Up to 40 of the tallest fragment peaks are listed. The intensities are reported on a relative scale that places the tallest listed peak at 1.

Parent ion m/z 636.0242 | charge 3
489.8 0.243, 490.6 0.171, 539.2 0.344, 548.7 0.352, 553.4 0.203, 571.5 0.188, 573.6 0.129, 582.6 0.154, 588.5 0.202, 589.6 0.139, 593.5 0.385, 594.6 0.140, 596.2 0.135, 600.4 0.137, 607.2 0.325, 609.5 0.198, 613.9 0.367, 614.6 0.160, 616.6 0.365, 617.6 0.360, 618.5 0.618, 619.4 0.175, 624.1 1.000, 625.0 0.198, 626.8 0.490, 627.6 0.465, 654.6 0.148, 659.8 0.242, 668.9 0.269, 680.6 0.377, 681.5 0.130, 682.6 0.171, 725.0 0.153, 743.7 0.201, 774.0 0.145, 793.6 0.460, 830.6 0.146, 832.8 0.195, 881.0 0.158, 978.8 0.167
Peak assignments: {"y5": 593.5, "y6": 680.6, "y7": 793.6, "y10^2": 539.2, "y11^2": 582.6, "y13^2": 668.9, "y14^2": 725.0, "y16^2": 832.8, "b5": 571.5, "b7": 743.7, "b8": 830.6, "b12^2": 613.9, "b5-H2O": 553.4, "b11-H2O^2": 548.7, "y5 isotope": 594.6, "y6 isotope": 681.5}
Plausible peptides:
1) EITNLTASPSVISGYLLK (0.99)
PTMs: none
Elemental formula: C86H144N20O28
Mass error: +2.6 ppm
Matched intensity: 38%
Backbone bonds with an ion: 8 of 17
Species: Selaginella moellendorffii
Measured neutral mass: 1905.051 Da

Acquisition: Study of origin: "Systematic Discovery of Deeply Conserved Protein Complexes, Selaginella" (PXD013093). The sample is from Selaginella moellendorffii. Experimental condition: run type: fraction series; material: green tissue; extract: native protein extract, size exclusion chromatography; fraction: SEC fraction 12. Protein cleavage by trypsin. Note that the instrument was Orbitrap Fusion Lumos. Fragment m/z values are accurate only to about 0.5.